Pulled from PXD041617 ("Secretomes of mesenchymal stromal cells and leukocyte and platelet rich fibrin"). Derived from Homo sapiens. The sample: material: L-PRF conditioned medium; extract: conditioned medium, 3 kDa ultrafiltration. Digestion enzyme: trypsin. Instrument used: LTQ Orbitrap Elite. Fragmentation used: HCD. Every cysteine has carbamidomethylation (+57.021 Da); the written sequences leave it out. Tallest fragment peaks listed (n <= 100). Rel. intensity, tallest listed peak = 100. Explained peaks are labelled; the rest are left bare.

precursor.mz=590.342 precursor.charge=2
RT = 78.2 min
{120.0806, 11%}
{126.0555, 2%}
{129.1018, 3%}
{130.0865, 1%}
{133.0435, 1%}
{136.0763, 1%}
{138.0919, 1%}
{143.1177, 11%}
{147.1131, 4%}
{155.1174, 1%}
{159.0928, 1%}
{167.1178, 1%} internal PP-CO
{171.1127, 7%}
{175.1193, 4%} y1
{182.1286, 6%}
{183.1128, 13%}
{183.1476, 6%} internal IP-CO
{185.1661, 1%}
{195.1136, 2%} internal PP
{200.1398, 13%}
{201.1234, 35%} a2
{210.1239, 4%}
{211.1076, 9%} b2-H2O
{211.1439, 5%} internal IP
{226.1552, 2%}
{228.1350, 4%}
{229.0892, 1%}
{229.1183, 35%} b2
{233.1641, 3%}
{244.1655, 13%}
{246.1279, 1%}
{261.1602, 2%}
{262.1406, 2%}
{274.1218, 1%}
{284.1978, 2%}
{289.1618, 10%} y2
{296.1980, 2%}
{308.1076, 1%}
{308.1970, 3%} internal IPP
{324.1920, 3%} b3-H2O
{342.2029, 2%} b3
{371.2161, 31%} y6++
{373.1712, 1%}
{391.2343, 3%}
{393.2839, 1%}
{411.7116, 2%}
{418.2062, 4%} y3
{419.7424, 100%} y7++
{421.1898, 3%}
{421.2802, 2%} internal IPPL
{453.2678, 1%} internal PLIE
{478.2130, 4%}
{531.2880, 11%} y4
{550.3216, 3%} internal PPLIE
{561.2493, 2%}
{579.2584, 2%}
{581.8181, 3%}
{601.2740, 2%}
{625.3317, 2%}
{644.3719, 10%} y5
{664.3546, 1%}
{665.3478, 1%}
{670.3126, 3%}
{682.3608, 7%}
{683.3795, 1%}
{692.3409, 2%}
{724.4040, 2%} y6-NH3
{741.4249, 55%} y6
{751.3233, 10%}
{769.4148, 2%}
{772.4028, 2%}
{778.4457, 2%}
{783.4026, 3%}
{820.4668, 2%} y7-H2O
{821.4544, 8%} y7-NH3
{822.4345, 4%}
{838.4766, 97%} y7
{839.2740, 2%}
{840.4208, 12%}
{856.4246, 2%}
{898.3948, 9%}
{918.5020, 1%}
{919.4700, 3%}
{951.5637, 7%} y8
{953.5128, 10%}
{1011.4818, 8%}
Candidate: EVIPPLIENR [99%]
PTMs: none | Theoretical neutral mass: 1178.6659 Da | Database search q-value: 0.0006 | Protein: Apolipoprotein B-100 (APOB, P04114) | Peptide ends: one end was not made by the enzyme